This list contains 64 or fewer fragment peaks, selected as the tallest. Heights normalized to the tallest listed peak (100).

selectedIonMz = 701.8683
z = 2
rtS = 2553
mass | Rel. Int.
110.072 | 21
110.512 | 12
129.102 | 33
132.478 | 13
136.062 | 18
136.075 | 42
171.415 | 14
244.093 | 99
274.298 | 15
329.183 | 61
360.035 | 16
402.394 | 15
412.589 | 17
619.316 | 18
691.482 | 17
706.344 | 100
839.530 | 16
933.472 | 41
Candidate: AGDIINISSTAGQR
Confidence: highly likely, 90%
Theoretical neutral mass: 1401.7212 Da
Mass error: +0.6 ppm
Matched intensity: 45%
Annotation: 619.316 is y6 | 706.344 is y7 | 933.472 is y9 | 244.093 is b3

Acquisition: Sample conditions: organism: Bacillus sp. Enzymatic digestion was performed using trypsin.